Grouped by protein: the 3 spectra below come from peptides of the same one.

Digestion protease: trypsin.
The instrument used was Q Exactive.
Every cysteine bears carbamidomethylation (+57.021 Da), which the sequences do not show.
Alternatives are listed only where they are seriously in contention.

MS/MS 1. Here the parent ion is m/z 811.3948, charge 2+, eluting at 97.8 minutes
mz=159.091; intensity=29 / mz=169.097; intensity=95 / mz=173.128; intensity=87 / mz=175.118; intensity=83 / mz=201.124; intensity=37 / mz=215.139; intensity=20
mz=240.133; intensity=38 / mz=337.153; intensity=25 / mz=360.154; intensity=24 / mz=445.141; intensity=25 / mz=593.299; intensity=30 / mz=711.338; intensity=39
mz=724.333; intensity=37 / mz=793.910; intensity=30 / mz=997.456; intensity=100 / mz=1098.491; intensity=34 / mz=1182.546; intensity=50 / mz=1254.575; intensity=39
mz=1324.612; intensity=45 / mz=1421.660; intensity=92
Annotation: 175.118 = y1, 593.299 = y5, 724.333 = y6, 997.456 = y8, 1182.546 = y10, 1324.612 = y12, 1421.660 = y13, 711.338 = y13²⁺, 201.124 = b2, 173.128 = a2, 169.097 = int. PA, 240.133 = int. PAA, 159.091 = W immonium
Sequence: TVPAANASWMGDFVR
ID confidence: 0.99

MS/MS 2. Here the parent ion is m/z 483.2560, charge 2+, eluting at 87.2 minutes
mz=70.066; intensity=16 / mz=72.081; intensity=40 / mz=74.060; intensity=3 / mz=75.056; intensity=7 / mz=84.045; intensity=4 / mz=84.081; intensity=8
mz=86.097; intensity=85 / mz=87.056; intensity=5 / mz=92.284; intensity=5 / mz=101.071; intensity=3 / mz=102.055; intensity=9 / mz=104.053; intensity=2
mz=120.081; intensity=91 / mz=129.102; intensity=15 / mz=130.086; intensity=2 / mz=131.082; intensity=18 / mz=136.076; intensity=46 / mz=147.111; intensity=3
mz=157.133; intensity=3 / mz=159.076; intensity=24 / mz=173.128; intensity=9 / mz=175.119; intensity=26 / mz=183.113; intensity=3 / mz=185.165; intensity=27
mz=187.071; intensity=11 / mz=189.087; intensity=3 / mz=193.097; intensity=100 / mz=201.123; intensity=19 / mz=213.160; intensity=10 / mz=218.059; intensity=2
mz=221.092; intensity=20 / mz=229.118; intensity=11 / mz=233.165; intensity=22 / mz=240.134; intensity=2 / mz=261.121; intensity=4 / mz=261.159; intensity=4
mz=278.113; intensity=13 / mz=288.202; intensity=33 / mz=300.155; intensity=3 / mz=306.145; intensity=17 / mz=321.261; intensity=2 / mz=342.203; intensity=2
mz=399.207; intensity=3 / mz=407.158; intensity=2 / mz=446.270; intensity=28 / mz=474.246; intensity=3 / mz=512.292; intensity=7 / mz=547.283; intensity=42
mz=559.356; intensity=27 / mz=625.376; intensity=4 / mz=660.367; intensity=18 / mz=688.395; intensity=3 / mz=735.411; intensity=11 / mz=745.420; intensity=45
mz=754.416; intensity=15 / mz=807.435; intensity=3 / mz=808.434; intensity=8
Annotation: 175.119 = y1, 288.202 = y2, 446.270 = y4, 559.356 = y5, 688.395 = y6, 745.420 = y7, 221.092 = b2, 278.113 = b3, 407.158 = b4, 193.097 = a2, 474.246 = p-H2O²⁺, 131.082 = int. SA-CO, 159.076 = int. SA, 173.128 = int. IS-CO, 183.113 = int. IS-H2O, 187.071 = int. GE, 201.123 = int. IS, 300.155 = int. GEI, 84.045 = E-H2O immonium, 86.097 = L/I immonium, 102.055 = E immonium, 136.076 = Y immonium
Sequence: GYGEISALR
ID confidence: 0.99

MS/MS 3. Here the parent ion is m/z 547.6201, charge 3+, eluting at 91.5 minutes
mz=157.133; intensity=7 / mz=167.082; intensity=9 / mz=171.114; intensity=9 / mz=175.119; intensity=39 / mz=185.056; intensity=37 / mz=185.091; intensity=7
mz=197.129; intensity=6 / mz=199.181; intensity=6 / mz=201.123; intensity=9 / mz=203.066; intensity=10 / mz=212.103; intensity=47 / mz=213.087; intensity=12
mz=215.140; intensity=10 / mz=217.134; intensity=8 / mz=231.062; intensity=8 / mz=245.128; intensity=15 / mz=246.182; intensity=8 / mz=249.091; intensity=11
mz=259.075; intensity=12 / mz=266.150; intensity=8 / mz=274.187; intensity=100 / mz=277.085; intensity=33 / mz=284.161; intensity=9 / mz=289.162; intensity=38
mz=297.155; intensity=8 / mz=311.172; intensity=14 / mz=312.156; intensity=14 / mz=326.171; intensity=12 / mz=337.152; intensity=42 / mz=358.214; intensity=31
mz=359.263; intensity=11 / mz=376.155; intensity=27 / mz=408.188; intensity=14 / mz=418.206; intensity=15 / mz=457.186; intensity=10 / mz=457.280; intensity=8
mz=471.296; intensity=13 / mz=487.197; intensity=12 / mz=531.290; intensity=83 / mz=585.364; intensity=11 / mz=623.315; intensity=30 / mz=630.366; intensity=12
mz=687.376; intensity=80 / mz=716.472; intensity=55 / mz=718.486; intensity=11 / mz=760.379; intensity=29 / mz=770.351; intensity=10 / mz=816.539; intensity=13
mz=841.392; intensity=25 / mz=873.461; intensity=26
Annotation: 175.119 = y1, 289.162 = y2, 418.206 = y3, 531.290 = y4, 266.150 = y4²⁺, 630.366 = y5, 687.376 = y6, 770.351 = b7, 841.392 = b8, 337.152 = b3-H2O, 408.188 = b4-H2O, 297.155 = int. PQA, 457.186 = int. PQAC
Sequence: EPQACALALGVIENR
ID confidence: 0.99

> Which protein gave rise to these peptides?
Dihydrolipoamide acetyltransferase component of pyruvate dehydrogenase complex (LAT2, B8BUM6, Thalassiosira pseudonana).

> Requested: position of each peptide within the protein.
GYGEISALR (203-211), TVPAANASWMGDFVR (345-359), EPQACALALGVIENR (440-454).

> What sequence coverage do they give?
The peptides include 39 of the 508 residues of the protein (8%).